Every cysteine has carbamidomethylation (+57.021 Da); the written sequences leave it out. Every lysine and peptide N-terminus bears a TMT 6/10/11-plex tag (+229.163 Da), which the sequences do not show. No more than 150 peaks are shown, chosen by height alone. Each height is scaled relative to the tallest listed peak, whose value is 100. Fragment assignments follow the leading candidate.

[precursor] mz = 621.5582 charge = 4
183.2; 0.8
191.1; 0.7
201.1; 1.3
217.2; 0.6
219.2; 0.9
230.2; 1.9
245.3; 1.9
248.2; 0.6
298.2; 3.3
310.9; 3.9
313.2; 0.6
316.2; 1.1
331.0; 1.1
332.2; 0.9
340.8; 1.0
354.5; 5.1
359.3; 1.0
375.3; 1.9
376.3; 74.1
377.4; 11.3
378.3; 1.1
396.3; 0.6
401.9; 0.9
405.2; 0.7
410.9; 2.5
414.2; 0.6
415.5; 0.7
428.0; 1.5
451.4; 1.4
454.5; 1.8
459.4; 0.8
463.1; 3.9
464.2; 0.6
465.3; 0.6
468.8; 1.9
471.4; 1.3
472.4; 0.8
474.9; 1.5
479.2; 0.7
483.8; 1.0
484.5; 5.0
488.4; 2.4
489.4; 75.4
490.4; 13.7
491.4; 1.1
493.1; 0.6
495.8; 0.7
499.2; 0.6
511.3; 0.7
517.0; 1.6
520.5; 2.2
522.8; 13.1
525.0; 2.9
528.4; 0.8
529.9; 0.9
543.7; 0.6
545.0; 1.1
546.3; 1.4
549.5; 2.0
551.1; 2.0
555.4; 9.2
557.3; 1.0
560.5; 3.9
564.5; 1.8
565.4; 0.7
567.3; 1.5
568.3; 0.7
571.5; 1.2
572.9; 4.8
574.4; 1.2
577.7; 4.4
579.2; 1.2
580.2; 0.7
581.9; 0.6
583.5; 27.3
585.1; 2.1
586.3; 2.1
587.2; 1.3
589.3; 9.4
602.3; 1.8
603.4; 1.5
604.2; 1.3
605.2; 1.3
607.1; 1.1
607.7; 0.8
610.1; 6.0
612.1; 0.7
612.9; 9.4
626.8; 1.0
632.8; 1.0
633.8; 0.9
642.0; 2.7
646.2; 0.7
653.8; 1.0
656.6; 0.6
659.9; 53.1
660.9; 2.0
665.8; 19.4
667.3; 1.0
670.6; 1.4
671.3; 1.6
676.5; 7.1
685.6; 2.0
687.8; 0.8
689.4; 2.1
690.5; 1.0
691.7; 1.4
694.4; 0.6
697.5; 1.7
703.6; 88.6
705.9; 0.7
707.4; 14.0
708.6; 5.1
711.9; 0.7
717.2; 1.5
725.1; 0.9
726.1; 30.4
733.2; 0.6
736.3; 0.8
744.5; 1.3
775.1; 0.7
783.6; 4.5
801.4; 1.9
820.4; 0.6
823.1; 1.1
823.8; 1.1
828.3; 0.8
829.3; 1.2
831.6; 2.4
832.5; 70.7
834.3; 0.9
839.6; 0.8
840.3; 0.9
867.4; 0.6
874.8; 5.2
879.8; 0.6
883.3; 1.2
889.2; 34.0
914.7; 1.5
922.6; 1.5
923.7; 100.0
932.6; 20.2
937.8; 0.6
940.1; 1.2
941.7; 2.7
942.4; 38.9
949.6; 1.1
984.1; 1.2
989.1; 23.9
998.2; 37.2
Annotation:
* 376.3 = y1+
* 489.4 = y2+
* 310.9 = y3++
* 707.4 = y4+
* 354.5 = y4++
* 410.9 = y5++
* 520.5 = b7++
* 585.1 = b8++
* 642.0 = b9++
* 832.5 = b12++
* 889.2 = b13++
* 932.6 = b14++
* 998.2 = b15++
* 689.4 = y4-H2O+
* 676.5 = b10-H3PO4++
* 783.6 = b12-H3PO4++
* 923.7 = b14-H2O++
* 989.1 = b15-H2O++
* 377.4 = y1+ iso1
* 490.4 = y2+ iso1
* 690.5 = y4-H2O+ iso1
Candidate sequences:
#1 SHILEDDENS(+79.97)VDISMLK: 99%
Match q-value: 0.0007
From protein: WD repeat and HMG-box DNA-binding protein 1 (WDHD1, O75717)
Position in protein: 374-390
Residues whose order the peaks leave open: S1-D7, S10-D12

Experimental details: Organism of origin: Homo sapiens. Nuclear/cytosolic fractionation; LysC/trypsin digestion, TMT labelling and pooling, Fe-NTA phosphopeptide enrichment, high-pH reversed-phase fractionation (6 fractions); nanoLC on Accucore150 C18, Orbitrap Fusion Lumos, SPS-MS3 TMT. Recorded for this sample: strain: HEK293T; material: cells; extract: phosphopeptide enrichment (Fe-NTA); fraction: 5. Cleavage enzyme: trypsin. Note that the data were acquired on Orbitrap Fusion Lumos with CID fragmentation. MS2 resolution: low (0.5 m/z tolerance).